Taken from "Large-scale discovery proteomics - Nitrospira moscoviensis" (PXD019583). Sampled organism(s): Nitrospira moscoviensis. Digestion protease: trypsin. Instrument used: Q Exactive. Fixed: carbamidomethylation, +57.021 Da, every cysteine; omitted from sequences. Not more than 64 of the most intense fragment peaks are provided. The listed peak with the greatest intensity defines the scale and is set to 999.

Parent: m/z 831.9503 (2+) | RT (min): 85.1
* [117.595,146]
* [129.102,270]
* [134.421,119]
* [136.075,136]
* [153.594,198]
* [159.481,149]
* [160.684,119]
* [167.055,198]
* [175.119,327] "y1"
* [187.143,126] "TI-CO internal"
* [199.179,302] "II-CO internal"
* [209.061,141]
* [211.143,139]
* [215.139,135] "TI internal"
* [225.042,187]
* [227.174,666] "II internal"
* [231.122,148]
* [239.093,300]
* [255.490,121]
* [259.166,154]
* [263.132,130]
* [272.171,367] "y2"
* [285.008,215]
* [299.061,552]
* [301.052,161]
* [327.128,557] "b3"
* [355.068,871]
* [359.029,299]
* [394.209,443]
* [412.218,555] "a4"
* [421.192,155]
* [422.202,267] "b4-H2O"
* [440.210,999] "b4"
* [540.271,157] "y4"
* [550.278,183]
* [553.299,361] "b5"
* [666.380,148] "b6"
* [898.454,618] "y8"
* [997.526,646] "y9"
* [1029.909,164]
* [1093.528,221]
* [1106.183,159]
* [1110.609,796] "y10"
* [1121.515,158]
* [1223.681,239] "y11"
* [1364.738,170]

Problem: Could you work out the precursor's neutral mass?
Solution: 1661.886 Da, obtained as 2 × (m/z − 1.00728).

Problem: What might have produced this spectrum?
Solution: {"(-17.03)-QNTIILVTSAVHMPR": "very strong"}

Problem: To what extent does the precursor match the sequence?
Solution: Calculated m/z: 831.9534; error: -3.8 ppm.

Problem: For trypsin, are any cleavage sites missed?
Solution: None present.

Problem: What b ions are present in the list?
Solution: b3, b4, b5 and b6.